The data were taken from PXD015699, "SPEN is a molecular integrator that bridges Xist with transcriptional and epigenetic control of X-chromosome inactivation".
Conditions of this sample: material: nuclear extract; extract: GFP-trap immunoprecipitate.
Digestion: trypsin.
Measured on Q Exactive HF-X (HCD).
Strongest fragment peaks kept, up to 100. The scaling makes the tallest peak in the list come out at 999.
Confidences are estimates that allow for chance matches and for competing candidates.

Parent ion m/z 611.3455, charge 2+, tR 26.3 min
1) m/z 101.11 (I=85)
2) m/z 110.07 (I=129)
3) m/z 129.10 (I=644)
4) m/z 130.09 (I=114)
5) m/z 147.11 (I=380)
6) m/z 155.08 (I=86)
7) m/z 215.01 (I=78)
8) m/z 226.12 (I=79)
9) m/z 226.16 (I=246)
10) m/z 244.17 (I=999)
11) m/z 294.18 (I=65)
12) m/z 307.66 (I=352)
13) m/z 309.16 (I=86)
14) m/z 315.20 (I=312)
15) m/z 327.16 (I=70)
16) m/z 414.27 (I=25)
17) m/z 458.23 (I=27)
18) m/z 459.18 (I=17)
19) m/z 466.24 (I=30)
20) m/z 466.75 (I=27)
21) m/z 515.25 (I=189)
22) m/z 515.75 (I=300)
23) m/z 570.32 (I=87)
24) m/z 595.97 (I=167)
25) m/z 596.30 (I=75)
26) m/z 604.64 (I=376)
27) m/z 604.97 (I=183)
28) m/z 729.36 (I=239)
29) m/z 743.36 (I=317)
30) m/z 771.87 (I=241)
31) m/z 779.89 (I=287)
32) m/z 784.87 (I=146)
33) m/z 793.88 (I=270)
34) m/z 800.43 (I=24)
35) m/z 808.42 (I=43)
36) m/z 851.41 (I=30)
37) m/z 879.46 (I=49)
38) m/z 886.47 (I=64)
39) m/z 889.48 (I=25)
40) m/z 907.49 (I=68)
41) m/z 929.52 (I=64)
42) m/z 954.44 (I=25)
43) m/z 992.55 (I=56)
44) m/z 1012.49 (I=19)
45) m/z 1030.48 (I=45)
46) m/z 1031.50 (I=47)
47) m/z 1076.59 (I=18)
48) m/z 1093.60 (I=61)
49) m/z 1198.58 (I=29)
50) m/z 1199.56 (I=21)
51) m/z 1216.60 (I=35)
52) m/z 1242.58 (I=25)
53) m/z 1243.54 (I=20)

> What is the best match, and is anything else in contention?
KTLSSQYVPAK
Confidence in the match: confident, 98%

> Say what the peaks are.
101.11 (a1); 129.10 (y1-H2O); 130.09 (y1-NH3); 147.11 (y1); 315.20 (y3); 414.27 (y4); 808.42 (b7); 879.46 (y8); 889.48 (b8-H2O); 907.49 (b8); 992.55 (y9); 1093.60 (y10)

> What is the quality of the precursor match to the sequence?
The m/z calculates to 611.3455, so the error is 0.0 ppm.

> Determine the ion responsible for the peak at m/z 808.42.
Peak at m/z 808.42, assigned b7: the first 7 residues (KTLSSQY), charge 1+.